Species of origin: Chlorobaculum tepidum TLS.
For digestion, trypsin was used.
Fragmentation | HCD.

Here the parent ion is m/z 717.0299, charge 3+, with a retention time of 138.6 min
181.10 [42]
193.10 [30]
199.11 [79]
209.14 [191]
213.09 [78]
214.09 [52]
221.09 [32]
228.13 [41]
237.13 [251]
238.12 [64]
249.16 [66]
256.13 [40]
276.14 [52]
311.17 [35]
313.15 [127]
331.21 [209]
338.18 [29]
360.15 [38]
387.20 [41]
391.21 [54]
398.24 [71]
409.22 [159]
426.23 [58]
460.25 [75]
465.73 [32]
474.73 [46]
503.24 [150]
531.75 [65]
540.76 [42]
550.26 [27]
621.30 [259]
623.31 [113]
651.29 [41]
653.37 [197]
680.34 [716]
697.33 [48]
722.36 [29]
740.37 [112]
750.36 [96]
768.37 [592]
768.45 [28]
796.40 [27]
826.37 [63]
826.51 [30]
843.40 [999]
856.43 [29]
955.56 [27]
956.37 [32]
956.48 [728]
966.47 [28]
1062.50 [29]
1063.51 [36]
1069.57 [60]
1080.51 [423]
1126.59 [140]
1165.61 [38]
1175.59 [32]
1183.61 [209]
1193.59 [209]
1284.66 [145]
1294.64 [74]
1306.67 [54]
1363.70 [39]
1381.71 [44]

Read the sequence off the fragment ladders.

The precursor is at m/z 717.0299, its charge is 3+, and its neutral mass is 2148.068 Da.

y ions: C-terminus first, starting mass water plus a proton (19.018):
y(n) 331.21: +312.19 = possibly R + R
y(n) 460.25: +129.04 = E
y(n) 623.31: +163.06 = Y
y(n) 680.34: +57.03 = G
y(n) 843.40: +163.06 = Y
y(n) 956.48: +113.08 = L/I
y(n) 1069.57: +113.09 = L/I
y(n) 1126.59: +57.02 = G
y(n) 1183.61: +57.02 = G
y(n) 1284.66: +101.05 = T
y(n) 1381.71: +97.05 = P
From the last y ion to the intact peptide (MH+): 767.37 = an unread stretch

Reading the b ions from the N-terminus, with a proton (1.007) as the start:
b2 237.13: +236.12 = a gap (could be H + V, in either order)
b3 338.18: +101.05 = T
b4 409.22: +71.04 = A
b6 621.30: +212.08 = a gap (could be D + P, in either order)
b7 768.37: +147.07 = F
b9 966.47: +198.10 = a gap (could be P + T, in either order)
b(n) 1080.51: +114.04 = possibly N, or G + G
b(n) 1193.59: +113.08 = L/I
b(n) 1306.67: +113.08 = L/I

Result: <gap 236.12>TA<gap 212.08>FPTGGLLYGYE<gap 312.19>, incomplete where a mass is shown. Each L may be isoleucine.

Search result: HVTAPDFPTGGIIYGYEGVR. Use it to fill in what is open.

236.12: HV, 236.127 by calculation
212.08: PD, 212.080 by calculation
312.19: GVR, 312.191 by calculation
Total: 2148.064 Da calculated, 2148.068 Da from the precursor.

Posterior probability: 99%
Fragment ions: 181.10: int(PT-H2O); 193.10: int(YG-CO); 199.11: int(PT); 209.14: a2; 213.09: int(PD); 221.09: int(YG); 228.13: int(GGI); 237.13: b2; 238.12: int(PTG-H2O); 256.13: int(PTG); 313.15: int(PTGG); 331.21: y3; 338.18: b3; 360.15: int(PDF); 391.21: b4-H2O; 409.22: b4; 426.23: int(PTGGI); 460.25: y4; 474.73: b9-H2O++; 503.24: b10-H2O++; 531.75: b11-H2O++; 540.76: b11++; 621.30: b6; 623.31: y5; 680.34: y6; 740.37: a7; 750.36: b7-H2O; 768.37: b7; 826.37: y7-NH3; 843.40: y7; 956.48: y8; 966.47: b9; 1062.50: b11-H2O; 1063.51: b11-H2O 13C; 1069.57: y9; 1080.51: b11; 1126.59: y10; 1165.61: y11-H2O; 1175.59: b12-H2O; 1183.61: y11; 1193.59: b12; 1284.66: y12; 1306.67: b13; 1363.70: y13-H2O; 1381.71: y13
Apparently also in the isolation window: FM(ox)SVGEKVDDLDVFYPDR [z=3] - 387.20: y3; 550.26: y4; 697.33: y5; 796.40: y6